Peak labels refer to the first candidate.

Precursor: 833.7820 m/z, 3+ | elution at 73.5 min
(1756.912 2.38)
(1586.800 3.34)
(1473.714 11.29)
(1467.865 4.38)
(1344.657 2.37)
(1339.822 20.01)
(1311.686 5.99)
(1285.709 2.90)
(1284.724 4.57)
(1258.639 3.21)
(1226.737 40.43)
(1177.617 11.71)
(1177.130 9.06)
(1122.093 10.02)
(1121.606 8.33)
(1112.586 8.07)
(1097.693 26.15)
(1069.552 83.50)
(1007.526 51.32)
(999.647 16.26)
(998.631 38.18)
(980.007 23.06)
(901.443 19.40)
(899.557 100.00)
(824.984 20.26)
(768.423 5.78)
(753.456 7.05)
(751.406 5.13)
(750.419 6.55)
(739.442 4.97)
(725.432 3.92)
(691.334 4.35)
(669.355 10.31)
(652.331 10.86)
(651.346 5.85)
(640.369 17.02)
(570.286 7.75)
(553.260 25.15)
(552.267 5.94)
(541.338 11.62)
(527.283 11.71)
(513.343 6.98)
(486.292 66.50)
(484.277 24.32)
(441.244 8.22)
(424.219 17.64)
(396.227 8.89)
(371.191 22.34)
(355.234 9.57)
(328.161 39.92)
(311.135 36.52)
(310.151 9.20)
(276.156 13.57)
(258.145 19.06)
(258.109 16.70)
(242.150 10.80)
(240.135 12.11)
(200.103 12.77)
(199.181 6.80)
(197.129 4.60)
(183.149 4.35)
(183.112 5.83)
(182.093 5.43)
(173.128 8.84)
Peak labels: y2 +EK 276.16, y4 +PL 486.29, y11 1284.72, y18^2 980.01, y21^2 +GLI 1121.61, b2 +KE 258.15, b5 +GLI 541.34, b13 1344.66, b19^2 1007.53, b21^2 +PL 1112.59, b22^2 +E 1177.13, y22-17^2 1177.62, b2-18 240.14, a5 513.34
Peptide: KEGLISQDGSSLEALLRTDPLEK
Probability correct: 90%
Modifications: none
Molecular formula: C107H183N29O39
Theoretical neutral mass: 2498.3228 Da
Precursor error: +0.5 ppm
Share of listed intensity explained: 24%
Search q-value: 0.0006
Source protein: Zinc finger protein ubi-d4 (Dpf2, Q61103)
Location: 108-130
Organism: Mus musculus
Precursor neutral mass: 2498.324 Da
Order not fixed by the main ion series: K1-E2, G3-I5, S6-L12, A14-D19, P20-L21
Likely co-fragmented peptide: QAQIEVVPSASALIIK (2+), giving b2 200.10, b3 328.16, b4 441.24, b5 570.29, b6 669.36, b7 768.42, y9 899.56, y10 998.63, y11 1097.69, y12 1226.74, y13 1339.82

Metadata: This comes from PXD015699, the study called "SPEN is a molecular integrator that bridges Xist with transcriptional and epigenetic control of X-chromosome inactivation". Organism: Mus musculus. Conditions of this sample: material: nuclear extract; extract: GFP-trap immunoprecipitate. Digestion of the proteins employed trypsin. Spectra were recorded on Q Exactive HF-X using HCD fragmentation.